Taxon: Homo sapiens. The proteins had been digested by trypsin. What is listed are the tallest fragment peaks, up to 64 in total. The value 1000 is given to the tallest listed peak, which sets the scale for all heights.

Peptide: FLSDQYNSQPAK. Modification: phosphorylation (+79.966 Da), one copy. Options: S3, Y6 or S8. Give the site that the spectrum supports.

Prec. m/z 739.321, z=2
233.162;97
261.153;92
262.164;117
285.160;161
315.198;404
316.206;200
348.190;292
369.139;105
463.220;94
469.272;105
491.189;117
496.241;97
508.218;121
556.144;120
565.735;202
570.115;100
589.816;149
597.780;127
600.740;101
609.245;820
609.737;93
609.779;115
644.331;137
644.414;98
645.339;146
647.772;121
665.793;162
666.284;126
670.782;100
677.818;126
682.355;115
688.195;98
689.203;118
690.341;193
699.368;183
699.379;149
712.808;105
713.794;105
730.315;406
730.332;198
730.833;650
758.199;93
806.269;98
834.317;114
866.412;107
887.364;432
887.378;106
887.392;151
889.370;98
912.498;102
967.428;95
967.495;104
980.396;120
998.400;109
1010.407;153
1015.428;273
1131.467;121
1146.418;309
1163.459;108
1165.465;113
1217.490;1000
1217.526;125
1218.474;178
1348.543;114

The assignment to Y6 agrees with y6 at 644.331 and b6 at 834.317, while the assignment to S8 does not. Take b3 at 348.190, y7 at 887.364 and y8 at 1015.428: this evidence fits Y6 and not S3. Answer: Y6 (FLSDQY[+79.9663]NSQPAK).

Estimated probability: 0.99
Identified fragments:
mz,ion
233.162,a2
315.198,y3
348.190,b3
463.220,b4
508.218,y8++
565.735,y9++
600.740,y10-NH3++
609.245,y10++
644.331,y6
665.793,y11++
690.341,prec-H3PO4++
730.315,prec-H2O++
834.317,b6
887.364,y7
998.400,y8-NH3
1015.428,y8
1146.418,b9-NH3
1163.459,b9
1217.490,y10